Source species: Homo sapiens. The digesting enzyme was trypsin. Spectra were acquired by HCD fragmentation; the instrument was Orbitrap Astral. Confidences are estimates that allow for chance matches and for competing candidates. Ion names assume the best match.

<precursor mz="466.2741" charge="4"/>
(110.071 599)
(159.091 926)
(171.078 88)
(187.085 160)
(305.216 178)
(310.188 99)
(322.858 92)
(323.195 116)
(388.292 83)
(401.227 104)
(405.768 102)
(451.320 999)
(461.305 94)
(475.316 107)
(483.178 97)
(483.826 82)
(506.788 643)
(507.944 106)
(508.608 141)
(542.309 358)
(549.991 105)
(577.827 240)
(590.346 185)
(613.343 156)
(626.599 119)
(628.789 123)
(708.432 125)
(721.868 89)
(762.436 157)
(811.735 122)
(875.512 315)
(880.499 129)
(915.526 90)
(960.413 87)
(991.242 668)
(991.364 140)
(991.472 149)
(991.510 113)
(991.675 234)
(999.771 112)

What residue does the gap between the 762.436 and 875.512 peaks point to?
Taking the difference yields 113.076, in agreement with leucine or isoleucine (L/I), residue mass 113.084.

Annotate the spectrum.
110.071 = imm. H; 159.091 = imm. W; 305.216 = whole tag; 451.320 = y1; 475.316 = b2; 506.788 = b7 2+; 542.309 = b8 2+; 577.827 = b9 2+; 590.346 = b3; 613.343 = b10 2+; 708.432 = y3; 762.436 = b5; 875.512 = b6

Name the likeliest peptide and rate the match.
(+304.21)-LGDTALHAAAWK(+304.21) 0.99